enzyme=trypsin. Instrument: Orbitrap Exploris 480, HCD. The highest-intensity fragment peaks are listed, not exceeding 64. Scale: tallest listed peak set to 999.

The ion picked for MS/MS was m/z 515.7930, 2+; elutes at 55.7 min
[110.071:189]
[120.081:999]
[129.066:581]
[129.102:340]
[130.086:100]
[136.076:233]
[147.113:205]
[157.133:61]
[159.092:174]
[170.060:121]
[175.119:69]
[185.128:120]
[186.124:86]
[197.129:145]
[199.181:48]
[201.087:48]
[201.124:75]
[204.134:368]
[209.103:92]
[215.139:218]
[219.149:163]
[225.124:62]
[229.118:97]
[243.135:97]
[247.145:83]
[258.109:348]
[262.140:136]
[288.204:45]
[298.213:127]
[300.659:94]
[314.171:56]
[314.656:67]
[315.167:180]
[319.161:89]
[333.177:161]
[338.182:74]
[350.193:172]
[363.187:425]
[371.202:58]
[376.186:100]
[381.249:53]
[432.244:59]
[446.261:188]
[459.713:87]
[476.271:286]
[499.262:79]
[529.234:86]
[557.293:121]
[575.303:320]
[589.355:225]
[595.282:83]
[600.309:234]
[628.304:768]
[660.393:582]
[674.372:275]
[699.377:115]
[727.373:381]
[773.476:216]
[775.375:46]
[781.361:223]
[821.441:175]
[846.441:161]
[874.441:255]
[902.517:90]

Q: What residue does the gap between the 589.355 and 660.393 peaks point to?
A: The residue mass of alanine (A) is 71.037, which matches the gap of 71.038.

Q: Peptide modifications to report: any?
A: No.

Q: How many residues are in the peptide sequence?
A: It contains 10 residues.

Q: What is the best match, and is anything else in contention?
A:
- GAEIALITDK | 99%

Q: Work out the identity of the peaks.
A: y1 (147.11); y2 (262.14); y3 (363.19); y4 (476.27); y5 (589.36); y6 (660.39); y7 (773.48); y8 (902.52); b2 (129.07); b3 (258.11); y1-H2O (129.10); y1-NH3 (130.09); internal-IAL (298.21); internal-AEI (314.17)
Likely also present: VDRQEVFVELEGK/3 at m/z 516.61, with y2 (204.13); y3 (333.18); b3 (371.20); y4 (446.26); b4 (499.26); y5 (575.30); b5 (628.30); y6 (674.37); b6 (727.37); y7 (821.44); b7 (874.44)